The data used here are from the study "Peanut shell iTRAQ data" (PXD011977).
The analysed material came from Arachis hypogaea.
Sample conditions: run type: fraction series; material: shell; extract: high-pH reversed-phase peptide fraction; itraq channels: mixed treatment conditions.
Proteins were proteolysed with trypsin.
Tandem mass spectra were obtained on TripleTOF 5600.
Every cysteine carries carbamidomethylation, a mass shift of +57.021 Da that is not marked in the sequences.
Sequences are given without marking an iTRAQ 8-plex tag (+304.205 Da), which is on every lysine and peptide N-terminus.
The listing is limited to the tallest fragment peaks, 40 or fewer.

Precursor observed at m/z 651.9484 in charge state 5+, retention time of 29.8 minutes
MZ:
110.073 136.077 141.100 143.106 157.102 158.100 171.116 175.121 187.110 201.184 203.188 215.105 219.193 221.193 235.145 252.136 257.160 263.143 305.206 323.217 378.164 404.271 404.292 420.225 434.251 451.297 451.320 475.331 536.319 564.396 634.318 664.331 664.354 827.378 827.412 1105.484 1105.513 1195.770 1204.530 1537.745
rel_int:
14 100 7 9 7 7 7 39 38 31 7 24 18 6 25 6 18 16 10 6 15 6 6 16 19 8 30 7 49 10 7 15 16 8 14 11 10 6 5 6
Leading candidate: ETEYYDVLGVSPTATEAEIKK
Reliability: 0.90
Intensity explained: 31%
Residues whose order the peaks leave open: T2-E3, Y5-D6, V7-K20
Marked peaks: 136.077 -> Imm-Y; 378.164 -> internal YDV; 434.251 -> b1+; 451.320 -> y1+; 664.354 -> b3+; 827.412 -> b4+; 1105.513 -> b6+